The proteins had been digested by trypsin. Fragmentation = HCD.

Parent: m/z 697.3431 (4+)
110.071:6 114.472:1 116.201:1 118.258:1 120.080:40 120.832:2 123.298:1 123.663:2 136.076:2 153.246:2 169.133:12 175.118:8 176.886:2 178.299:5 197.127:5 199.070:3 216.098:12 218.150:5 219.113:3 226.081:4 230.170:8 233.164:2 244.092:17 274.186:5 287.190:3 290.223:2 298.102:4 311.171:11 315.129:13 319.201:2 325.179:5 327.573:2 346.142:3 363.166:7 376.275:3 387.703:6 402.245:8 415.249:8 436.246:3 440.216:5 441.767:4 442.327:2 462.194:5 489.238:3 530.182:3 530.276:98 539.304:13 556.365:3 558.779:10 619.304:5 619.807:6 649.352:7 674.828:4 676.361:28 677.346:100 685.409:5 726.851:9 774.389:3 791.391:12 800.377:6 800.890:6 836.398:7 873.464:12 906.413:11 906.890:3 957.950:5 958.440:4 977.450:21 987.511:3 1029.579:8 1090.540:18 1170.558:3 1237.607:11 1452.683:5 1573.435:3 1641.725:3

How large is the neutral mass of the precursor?
M = (m/z − 1.00728) × 4 = 2785.343 Da.

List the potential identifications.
{"[TMT6plex]-GQDFPVNEAFSQFLADDHHQVR": "high"}

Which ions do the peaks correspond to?
ion	m/z
b4	677.346
b3	530.276
immonium F	120.080
y5	676.361
y8	977.450
y9	1090.540
QD internal	244.092
y4	539.304
NEA internal	315.129
y6	791.391
b6	873.464
SQ internal	216.098
PV-CO internal	169.133
y10	1237.607
PVN internal	311.171
y7	906.413
y12++	726.851
y3	402.245
b2	415.249
y1	175.118
intact tag	230.170
a4	649.352
FSQ internal	363.166
y10++ 13C	619.807
immonium H	110.071
y13++	800.377
PV internal	197.127
y2	274.186
NEAF internal	462.194
y12	1452.683
y10++	619.304
PVNE internal	440.216
y11-NH3++	674.828
AF internal	219.113
b1	287.190
b5	774.389
b9-NH3	1170.558
b7	987.511

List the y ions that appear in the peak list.
y1, y2, y3, y4, y5, y6, y7, y8, y9, y10, y12 and y13.

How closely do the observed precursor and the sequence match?
Calculated m/z: 697.3426; error: +0.8 ppm.

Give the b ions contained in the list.
b1, b2, b3, b4, b5, b6 and b7.

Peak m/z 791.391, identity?
Identity of m/z 791.391: y6 - the last 6 residues (DHHQVR), charge 1+.